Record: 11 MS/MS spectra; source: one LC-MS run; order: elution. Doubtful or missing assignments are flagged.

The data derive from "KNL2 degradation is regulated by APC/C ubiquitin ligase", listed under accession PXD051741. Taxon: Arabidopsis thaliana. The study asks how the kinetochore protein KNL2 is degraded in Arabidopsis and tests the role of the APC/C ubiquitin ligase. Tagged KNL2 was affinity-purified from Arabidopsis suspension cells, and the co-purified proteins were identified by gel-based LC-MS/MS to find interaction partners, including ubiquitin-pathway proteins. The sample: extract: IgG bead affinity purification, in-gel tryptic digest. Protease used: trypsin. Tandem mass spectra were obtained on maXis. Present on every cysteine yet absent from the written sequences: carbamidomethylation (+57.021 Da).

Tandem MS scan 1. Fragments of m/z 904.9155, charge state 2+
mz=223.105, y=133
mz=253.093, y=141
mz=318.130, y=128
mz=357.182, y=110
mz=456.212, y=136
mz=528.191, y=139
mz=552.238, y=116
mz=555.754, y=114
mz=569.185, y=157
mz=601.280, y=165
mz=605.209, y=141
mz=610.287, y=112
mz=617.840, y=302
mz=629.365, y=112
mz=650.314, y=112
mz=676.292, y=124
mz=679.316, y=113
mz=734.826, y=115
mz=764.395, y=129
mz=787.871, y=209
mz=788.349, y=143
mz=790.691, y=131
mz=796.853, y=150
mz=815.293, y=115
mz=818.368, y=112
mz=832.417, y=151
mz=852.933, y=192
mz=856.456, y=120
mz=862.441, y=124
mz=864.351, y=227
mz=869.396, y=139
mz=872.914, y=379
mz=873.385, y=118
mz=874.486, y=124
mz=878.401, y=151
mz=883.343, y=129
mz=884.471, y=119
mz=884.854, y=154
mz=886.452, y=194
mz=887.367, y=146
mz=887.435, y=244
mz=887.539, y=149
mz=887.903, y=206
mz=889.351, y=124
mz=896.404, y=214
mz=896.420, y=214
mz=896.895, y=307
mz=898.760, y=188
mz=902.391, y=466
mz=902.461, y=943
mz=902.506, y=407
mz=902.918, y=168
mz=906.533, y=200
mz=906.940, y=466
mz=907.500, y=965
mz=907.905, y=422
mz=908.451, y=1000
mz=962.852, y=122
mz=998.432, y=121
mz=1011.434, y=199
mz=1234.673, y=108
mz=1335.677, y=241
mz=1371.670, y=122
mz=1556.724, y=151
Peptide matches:
1) DHGQQIM(+15.99)NATTNFTSK, 0.90
Modified residues: oxidation on M7
Calculated monoisotopic mass: 1807.8159 Da
Explained intensity: 11%
Order not fixed by the main ion series: D1-H2, G3-Q4, Q5-I6, M7-A9, T10-T14, S15-K16
Fragment annotation: 1371.670 y12 | 1556.724 y14 | 253.093 b2 | 679.316 b6 | 1011.434 b9 | 788.349 b14(2+) | 872.914 parent-CH4SO(2+) | 896.404 parent-NH3(2+)

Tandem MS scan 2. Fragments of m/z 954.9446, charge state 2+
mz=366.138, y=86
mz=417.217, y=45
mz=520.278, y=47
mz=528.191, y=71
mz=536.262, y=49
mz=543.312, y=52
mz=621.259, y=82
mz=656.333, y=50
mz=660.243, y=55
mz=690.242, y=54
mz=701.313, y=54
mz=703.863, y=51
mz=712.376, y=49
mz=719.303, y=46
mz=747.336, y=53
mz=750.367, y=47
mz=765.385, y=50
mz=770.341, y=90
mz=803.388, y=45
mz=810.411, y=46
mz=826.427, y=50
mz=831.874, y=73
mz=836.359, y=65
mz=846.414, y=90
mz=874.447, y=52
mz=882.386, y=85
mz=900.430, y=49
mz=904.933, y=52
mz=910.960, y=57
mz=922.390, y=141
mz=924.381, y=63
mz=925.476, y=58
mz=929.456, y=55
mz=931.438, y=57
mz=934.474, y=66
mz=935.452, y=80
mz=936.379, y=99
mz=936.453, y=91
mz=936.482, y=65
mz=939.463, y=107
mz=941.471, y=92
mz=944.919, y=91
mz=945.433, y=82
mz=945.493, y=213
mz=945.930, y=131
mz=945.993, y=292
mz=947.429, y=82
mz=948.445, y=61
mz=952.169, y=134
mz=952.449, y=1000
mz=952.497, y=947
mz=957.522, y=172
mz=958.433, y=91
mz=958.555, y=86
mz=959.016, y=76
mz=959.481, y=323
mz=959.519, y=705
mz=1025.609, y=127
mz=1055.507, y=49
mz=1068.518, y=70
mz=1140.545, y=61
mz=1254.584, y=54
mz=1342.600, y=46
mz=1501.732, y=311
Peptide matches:
1) FVSSFSDAEGINQASGHR, 0.90
Modified residues: none
Calculated monoisotopic mass: 1907.8762 Da
Explained intensity: 7%
Order not fixed by the main ion series: F1-V2, S3-D7, G10-N12, Q13-R18
Fragment annotation: 939.463 y9 | 1068.518 y10 | 831.874 y16(2+) | 770.341 b7 | 1254.584 b12 | 945.930 parent-H2O(2+)

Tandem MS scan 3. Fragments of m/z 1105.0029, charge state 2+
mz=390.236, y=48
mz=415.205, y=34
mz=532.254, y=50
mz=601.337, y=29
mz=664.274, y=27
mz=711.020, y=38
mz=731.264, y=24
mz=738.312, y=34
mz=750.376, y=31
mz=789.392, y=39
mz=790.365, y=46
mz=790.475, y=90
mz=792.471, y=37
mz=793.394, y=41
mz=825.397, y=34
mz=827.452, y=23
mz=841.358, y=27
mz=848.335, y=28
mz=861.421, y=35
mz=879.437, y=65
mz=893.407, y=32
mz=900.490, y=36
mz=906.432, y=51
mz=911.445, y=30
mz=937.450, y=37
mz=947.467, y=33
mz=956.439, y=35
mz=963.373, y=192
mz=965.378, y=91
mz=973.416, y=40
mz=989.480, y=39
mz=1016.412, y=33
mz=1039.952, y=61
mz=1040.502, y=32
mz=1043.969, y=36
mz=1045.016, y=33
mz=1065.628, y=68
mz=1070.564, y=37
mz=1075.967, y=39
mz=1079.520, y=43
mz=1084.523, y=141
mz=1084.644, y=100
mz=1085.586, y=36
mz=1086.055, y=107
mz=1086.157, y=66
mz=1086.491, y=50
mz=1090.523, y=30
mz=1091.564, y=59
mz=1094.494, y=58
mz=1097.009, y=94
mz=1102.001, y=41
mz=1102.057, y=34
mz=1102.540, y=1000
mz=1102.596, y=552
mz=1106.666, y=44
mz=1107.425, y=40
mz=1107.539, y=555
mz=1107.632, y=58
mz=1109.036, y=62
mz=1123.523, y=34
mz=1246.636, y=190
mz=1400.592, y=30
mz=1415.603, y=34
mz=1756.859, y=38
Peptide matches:
1) MEDTNASVDPPKDGFTDLEK, 0.60
2) something else, 0.40
Fragment annotation: 1246.636 y11 | 848.335 b8 | 963.373 b9 | 1400.592 b13 | 906.432 y8-H2O | 731.264 b7-H2O

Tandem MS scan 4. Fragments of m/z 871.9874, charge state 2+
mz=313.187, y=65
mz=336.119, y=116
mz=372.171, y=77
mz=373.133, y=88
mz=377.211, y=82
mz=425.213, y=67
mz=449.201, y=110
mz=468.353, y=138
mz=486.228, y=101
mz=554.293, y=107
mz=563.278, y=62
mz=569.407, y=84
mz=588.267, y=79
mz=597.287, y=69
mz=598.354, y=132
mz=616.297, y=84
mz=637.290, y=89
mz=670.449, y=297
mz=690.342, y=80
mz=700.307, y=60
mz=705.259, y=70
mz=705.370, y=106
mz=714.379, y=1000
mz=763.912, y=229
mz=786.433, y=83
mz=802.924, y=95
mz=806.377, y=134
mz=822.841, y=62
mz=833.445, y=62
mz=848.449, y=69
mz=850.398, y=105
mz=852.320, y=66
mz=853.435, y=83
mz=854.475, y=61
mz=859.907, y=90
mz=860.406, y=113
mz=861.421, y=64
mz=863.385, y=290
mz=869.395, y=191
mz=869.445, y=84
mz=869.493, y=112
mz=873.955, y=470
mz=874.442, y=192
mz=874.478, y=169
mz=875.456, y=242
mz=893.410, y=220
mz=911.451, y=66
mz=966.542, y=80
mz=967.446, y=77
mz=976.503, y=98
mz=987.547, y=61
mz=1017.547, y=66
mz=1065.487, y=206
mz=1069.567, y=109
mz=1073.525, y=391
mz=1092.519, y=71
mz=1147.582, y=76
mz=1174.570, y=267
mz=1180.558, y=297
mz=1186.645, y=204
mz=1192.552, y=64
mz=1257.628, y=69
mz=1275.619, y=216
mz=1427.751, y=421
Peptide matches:
1) KLLLTTPLPEPDSYR, 0.90
Modified residues: none
Calculated monoisotopic mass: 1741.9614 Da
Explained intensity: 20%
Order not fixed by the main ion series: K1-L4, P7-L8, P9-E10, P11-D12, S13-R15
Fragment annotation: 425.213 y3 | 637.290 y5 | 863.385 y7 | 1073.525 y9 | 1174.570 y10 | 1275.619 y11 | 468.353 b4 | 569.407 b5 | 670.449 b6

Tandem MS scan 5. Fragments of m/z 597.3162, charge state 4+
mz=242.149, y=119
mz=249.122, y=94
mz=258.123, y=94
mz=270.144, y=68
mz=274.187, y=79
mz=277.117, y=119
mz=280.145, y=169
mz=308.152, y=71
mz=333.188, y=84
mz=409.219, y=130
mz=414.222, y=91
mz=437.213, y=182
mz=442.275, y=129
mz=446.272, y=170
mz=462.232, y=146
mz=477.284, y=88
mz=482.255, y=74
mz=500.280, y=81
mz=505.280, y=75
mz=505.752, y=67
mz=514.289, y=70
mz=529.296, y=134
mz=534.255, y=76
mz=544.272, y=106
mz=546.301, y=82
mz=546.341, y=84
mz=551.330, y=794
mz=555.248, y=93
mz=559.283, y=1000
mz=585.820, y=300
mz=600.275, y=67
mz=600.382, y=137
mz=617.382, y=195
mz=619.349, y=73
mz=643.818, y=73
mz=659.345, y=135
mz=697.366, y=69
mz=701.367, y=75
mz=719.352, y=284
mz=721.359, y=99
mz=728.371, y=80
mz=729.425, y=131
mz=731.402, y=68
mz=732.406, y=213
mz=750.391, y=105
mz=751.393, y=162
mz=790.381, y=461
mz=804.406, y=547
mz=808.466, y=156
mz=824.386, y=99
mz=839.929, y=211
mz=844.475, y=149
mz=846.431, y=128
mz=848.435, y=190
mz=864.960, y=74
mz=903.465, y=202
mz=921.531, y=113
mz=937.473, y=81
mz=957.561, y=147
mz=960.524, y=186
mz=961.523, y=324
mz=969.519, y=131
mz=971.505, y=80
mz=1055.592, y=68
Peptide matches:
1) VAHEIFSSLRPYTLNVPEASR, 0.90
Modified residues: none
Calculated monoisotopic mass: 2385.2441 Da
Explained intensity: 20%
Order not fixed by the main ion series: V1-E4, I5-F6, S7-T13, L14-N15, A19-R21
Fragment annotation: 333.188 y3 | 462.232 y4 | 559.283 y5 | 280.145 y5(2+) | 437.213 b4 | 697.366 b6 | 751.393 b13(2+) | 864.960 b15(2+) | 409.219 a4

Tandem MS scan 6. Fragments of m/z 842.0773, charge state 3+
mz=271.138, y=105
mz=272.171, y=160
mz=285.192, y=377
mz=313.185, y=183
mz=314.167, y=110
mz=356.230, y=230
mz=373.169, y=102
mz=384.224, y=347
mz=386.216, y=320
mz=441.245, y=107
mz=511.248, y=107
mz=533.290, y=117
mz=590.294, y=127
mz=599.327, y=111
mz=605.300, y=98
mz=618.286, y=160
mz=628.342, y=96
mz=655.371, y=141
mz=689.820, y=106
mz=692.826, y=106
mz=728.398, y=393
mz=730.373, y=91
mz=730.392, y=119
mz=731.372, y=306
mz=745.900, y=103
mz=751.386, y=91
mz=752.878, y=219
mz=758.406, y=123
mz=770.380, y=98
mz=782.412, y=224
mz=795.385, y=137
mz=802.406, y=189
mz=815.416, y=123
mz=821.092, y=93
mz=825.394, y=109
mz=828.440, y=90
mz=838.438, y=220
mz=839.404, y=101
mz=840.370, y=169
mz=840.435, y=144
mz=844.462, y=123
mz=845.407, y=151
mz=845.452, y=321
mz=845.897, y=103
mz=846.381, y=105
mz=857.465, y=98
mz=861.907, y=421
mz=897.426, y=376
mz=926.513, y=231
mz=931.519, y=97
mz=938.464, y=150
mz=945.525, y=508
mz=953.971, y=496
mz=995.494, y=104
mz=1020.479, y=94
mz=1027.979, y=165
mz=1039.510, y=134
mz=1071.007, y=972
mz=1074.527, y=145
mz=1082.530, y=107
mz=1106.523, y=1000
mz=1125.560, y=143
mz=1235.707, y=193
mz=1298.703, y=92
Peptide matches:
1) AAGLASM(+15.99)IAAM(+15.99)RPDIDNIDEYVR, 0.90
Modified residues: oxidation on M7 and oxidation on M11
Calculated monoisotopic mass: 2523.2098 Da
Explained intensity: 45%
Order not fixed by the main ion series: A1-L4, S6-M7, A10-M11, R12-I15, D16-R23
Fragment annotation: 752.878 y12(2+) | 861.907 y14(2+) | 897.426 y15(2+) | 953.971 y16(2+) | 1071.007 y18(2+) | 1106.523 y19(2+) | 313.185 b4 | 384.224 b5 | 618.286 b7 | 731.372 b8 | 802.406 b9 | 1020.479 b11 | 751.386 b15(2+) | 1074.527 y19-CH4SO(2+) | 285.192 a4 | 356.230 a5 | 590.294 a7

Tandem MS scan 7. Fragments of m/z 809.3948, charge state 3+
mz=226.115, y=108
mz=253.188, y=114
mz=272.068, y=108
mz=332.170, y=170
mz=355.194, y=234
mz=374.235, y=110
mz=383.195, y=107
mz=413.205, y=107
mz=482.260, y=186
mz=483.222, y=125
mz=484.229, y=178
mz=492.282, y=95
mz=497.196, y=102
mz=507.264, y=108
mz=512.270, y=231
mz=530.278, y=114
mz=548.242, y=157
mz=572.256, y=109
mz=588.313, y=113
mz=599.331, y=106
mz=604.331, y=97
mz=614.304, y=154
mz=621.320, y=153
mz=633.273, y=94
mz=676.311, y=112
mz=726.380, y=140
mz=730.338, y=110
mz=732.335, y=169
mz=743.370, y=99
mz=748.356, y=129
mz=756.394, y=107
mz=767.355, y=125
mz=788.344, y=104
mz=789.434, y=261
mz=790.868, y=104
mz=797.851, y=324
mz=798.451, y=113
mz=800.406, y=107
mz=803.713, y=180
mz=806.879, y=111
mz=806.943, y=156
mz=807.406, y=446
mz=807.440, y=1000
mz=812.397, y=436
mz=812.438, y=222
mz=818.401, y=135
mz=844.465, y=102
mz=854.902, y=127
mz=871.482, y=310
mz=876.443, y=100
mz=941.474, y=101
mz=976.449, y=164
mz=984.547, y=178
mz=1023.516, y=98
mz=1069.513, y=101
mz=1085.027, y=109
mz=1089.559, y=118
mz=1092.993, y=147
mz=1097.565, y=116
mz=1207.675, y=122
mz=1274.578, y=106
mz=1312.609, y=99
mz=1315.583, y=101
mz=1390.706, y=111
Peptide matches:
1) KLDELRDEIEDEQYLFGGEK, 0.60
2) something else, 0.40
Fragment annotation: 941.474 y8 | 1092.993 y18(2+) | 599.331 b5 | 621.320 b10(2+) | 743.370 b12(2+) | 803.713 parent-NH3(3+)

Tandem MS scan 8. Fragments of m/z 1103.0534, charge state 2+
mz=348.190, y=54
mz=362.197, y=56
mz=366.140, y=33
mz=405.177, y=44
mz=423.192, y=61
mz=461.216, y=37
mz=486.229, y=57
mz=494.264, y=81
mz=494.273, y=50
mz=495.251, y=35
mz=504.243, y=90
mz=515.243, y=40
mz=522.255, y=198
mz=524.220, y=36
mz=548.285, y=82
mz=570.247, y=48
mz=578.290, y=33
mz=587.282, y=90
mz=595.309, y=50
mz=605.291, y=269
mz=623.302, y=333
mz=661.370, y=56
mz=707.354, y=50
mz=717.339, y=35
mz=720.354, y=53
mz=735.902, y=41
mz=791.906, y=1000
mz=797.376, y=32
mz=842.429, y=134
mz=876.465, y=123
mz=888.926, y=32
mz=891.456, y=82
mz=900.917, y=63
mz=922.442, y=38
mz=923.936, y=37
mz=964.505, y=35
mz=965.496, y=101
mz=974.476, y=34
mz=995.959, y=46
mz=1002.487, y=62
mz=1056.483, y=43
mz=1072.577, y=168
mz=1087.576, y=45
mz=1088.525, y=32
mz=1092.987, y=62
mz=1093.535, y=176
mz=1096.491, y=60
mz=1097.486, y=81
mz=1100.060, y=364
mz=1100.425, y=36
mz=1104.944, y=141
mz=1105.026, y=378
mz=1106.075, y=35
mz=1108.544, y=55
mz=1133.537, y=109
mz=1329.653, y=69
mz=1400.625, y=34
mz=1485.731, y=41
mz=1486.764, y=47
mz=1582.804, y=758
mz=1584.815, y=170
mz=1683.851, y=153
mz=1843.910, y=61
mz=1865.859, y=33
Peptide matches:
1) SSTFVTPPQGMPVSQIWSQK, 0.99
Modified residues: none
Calculated monoisotopic mass: 2204.0936 Da
Explained intensity: 60%
Order not fixed by the main ion series: S1-T3, P8-G10, P12-V13, S14-Q15, S18-K20
Fragment annotation: 362.197 y3 | 548.285 y4 | 661.370 y5 | 876.465 y7 | 1072.577 y9 | 1485.731 y13 | 1582.804 y14 | 791.906 y14(2+) | 1683.851 y15 | 842.429 y15(2+) | 965.496 y17(2+) | 423.192 b4 | 522.255 b5 | 623.302 b6 | 720.354 b7 | 1002.487 b10 | 1133.537 b11 | 1329.653 b13 | 1843.910 b17 | 405.177 b4-H2O | 504.243 b5-H2O | 605.291 b6-H2O | 494.264 a5 | 595.309 a6 | 348.190 internal-TFV

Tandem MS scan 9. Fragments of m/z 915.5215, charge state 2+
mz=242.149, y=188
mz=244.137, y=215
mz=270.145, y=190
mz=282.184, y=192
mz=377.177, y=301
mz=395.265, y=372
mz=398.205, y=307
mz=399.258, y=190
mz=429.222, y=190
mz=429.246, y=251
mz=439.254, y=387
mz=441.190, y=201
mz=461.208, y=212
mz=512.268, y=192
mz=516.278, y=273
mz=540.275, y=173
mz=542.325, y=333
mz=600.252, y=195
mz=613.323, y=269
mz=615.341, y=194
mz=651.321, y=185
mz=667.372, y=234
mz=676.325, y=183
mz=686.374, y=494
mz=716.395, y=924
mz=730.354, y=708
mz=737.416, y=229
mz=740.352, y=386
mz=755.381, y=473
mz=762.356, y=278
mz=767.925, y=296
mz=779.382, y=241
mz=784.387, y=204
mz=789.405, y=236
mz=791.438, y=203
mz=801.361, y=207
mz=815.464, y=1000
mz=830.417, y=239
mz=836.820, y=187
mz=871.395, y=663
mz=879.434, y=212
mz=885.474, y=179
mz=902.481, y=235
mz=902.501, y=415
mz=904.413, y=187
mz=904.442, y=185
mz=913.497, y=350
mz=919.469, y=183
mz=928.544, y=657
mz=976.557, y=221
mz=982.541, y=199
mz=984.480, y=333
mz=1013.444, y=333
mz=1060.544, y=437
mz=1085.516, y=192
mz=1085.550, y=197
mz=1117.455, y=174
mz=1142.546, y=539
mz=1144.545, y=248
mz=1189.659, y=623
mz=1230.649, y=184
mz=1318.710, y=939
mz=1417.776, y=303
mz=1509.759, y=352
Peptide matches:
1) VLSIVENFLVTVSNAPK, 0.99
Modified residues: none
Calculated monoisotopic mass: 1829.0299 Da
Explained intensity: 32%
Order not fixed by the main ion series: V1-I4, N7-F8, N14-K17
Fragment annotation: 429.246 y4 | 516.278 y5 | 615.341 y6 | 716.395 y7 | 815.464 y8 | 928.544 y9 | 1189.659 y11 | 1318.710 y12 | 1417.776 y13 | 902.501 b8 | 282.184 b3-H2O | 395.265 b4-H2O | 737.416 b7-H2O | 885.474 b8-NH3

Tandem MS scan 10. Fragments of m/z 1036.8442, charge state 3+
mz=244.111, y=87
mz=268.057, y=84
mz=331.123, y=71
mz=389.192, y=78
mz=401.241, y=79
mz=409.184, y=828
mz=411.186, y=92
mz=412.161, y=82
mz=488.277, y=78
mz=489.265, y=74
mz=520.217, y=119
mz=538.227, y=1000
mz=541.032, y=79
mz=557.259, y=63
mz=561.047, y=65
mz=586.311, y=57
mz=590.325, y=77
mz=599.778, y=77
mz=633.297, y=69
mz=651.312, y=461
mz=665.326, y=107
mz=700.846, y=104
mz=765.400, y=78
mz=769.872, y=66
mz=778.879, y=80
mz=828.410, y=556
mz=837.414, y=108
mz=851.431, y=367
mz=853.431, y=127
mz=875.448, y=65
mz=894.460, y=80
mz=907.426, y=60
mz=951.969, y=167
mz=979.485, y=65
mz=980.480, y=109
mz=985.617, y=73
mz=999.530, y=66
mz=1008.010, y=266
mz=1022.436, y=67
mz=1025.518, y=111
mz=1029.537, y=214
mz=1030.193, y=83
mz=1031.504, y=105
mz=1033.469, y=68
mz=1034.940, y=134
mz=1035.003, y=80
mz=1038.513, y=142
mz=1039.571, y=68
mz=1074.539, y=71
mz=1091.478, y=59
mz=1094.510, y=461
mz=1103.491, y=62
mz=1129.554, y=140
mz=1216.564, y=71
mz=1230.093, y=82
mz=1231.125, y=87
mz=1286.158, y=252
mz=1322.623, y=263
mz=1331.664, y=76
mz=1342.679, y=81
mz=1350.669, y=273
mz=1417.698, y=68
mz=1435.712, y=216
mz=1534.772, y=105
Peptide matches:
1) SHGM(+15.99)APLYETLIASSVLDLDQSLLESM(+15.99)R, 0.90
Modified residues: oxidation on M4 and oxidation on M27
Calculated monoisotopic mass: 3107.5155 Da
Explained intensity: 64%
Protein match: 26S proteasome non-ATPase regulatory subunit 6 homolog (RPN7, Q93Y35)
Protein's organism: Arabidopsis thaliana
Order not fixed by the main ion series: S1-T10, D18-L19, S22-L23, S26-R28
Fragment annotation: 409.184 y3 | 538.227 y4 | 651.312 y5 | 851.431 y7 | 979.485 y8 | 1094.510 y9 | 1322.623 y11 | 1435.712 y12 | 1534.772 y13 | 1103.491 b10 | 1216.564 b11 | 665.326 b12(2+) | 700.846 b13(2+) | 837.414 b16(2+) | 1008.010 b19(2+) | 1129.554 b21(2+) | 1286.158 b24(2+) | 1350.669 b25(2+) | 520.217 y4-H2O | 633.297 y5-H2O | 1417.698 y12-H2O | 599.778 b11-H2O(2+) | 778.879 b15-H2O(2+) | 828.410 b16-H2O(2+) | 331.123 internal-DQS

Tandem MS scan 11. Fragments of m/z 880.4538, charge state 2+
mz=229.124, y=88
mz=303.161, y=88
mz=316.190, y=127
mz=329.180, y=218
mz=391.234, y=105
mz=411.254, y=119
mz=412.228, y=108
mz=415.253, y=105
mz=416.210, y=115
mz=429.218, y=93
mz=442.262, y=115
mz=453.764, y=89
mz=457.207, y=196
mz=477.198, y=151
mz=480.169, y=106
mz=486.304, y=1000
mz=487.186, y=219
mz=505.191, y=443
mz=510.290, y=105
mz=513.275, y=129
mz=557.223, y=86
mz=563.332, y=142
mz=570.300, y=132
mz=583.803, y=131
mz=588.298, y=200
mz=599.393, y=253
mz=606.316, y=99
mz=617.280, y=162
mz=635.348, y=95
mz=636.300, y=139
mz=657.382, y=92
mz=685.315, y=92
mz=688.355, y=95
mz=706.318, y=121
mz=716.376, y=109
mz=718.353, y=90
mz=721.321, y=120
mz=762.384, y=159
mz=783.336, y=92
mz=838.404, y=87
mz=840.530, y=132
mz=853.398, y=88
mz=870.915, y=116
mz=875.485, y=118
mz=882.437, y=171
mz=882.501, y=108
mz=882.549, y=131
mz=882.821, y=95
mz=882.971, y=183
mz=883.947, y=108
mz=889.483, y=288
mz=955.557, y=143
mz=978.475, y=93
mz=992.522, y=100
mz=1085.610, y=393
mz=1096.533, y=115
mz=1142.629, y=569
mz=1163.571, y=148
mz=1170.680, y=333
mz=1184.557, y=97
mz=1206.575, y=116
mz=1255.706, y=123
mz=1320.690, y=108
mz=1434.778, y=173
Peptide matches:
1) (-17.03)-QETYLGPVTWNSLLR, 0.90
Modified residues: cyclisation to pyroglutamate on the N-terminus
Calculated monoisotopic mass: 1758.8941 Da
Explained intensity: 22%
Order not fixed by the main ion series: Q1-Y4, P7-V8, T9-R15
Fragment annotation: 889.483 y7 | 1085.610 y9 | 1142.629 y10 | 1255.706 y11 | 505.191 b4 | 487.186 b4-H2O | 853.398 b8-H2O | 477.198 a4